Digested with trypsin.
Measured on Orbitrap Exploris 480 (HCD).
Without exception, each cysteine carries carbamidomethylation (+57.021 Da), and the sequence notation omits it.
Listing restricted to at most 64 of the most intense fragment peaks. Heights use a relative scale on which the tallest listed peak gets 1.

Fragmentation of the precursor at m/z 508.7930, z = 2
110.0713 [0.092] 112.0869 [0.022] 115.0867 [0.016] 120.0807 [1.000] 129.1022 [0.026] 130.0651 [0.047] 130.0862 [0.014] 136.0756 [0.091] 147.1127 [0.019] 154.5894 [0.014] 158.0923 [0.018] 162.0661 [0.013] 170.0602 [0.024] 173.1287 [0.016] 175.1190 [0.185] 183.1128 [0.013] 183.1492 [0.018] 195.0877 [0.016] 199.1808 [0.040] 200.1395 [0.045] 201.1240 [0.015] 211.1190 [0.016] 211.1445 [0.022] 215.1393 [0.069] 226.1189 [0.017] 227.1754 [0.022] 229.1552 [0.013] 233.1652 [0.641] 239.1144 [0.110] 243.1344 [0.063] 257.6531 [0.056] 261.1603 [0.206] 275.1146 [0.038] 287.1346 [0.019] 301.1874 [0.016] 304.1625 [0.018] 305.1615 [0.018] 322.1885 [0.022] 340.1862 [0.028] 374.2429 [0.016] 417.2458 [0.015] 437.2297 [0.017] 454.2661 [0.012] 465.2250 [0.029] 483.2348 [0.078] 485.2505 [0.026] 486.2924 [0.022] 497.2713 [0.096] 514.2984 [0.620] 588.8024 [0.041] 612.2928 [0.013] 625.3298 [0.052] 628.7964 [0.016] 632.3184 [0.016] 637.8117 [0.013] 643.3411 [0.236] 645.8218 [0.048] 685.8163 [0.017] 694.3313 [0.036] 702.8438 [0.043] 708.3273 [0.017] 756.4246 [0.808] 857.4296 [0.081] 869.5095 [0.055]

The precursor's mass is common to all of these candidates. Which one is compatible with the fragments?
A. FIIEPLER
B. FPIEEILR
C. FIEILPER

Answer: A
Matched b and y ion counts: 10 for A, 2 for B and 7 for C.

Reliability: confident, 99%
Fragment matches: imm. R-NH3 (112.0869); imm. F (120.0807); y1-NH3 (158.0923); y1 (175.1190); internal PL-CO (183.1492); internal II-CO (199.1808); internal PL (211.1445); internal IE-CO (215.1393); internal II (227.1754); a2 (233.1652); internal IE (243.1344); y4++ (257.6531); b2 (261.1603); y2-NH3 (287.1346); y2 (304.1625); internal IEP (340.1862); b3 (374.2429); y3 (417.2458); y4-NH3 (497.2713); y4 (514.2984); y5-H2O (625.3298); y5 (643.3411); y6 (756.4246); y7 (869.5095)
Another precursor seems to contribute: HTPFFNNYRPQFYFR, 4+, precursor 509.25. Ions: b2 (239.1144); y2 (322.1885); b4 (483.2348); y3 (485.2505); y4 (632.3184); y6 (857.4296)